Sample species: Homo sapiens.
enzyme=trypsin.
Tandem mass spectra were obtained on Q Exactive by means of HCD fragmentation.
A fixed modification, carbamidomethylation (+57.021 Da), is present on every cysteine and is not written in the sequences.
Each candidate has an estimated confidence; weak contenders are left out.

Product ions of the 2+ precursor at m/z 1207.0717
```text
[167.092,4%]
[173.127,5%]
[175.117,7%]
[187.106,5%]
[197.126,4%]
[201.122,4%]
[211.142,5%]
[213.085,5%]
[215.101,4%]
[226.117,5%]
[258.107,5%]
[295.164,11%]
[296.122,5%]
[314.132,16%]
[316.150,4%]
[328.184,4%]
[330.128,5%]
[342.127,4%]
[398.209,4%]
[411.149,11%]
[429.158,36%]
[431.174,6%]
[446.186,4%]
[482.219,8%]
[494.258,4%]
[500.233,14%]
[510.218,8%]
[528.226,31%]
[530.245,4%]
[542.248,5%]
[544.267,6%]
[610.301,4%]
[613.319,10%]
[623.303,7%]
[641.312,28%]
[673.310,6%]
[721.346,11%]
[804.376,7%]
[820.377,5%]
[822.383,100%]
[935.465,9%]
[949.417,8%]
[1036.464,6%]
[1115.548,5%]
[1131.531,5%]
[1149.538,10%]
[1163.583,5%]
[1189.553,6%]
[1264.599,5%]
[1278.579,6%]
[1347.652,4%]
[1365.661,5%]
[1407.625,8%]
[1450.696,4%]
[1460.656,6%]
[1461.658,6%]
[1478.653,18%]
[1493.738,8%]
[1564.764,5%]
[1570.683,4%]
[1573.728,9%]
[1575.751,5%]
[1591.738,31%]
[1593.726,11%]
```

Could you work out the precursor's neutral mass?
By the relation M = (m/z − 1.00728) × 2, M is 2412.129 Da.

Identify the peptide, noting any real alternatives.
1. GTKQEEFESIEEALPDTDVLY	near certain, 99%

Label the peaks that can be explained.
{"173.127": "int. SI-CO", "187.106": "int. DV-CO", "201.122": "int. SI", "211.142": "int. LP", "213.085": "int. PD", "215.101": "int. DV", "258.107": "int. QE", "295.164": "y2", "296.122": "int. PDT-H2O", "314.132": "int. PDT", "316.150": "int. TDV", "328.184": "int. DVL", "330.128": "int. EEA", "398.209": "b4-NH3", "429.158": "int. PDTD", "431.174": "int. DTDV", "528.226": "int. PDTDV", "544.267": "b5", "610.301": "y5", "641.312": "int. PDTDVL", "673.310": "b6", "804.376": "y7-H2O", "820.377": "b7", "822.383": "y7", "935.465": "y8", "949.417": "b8", "1036.464": "b9", "1131.531": "b10-H2O", "1149.538": "b10", "1264.599": "y11", "1278.579": "b11", "1407.625": "b12", "1460.656": "b13-H2O", "1461.658": "b13-H2O 13C", "1478.653": "b13", "1573.728": "b14-H2O", "1575.751": "y14-H2O", "1591.738": "b14", "1593.726": "y14"}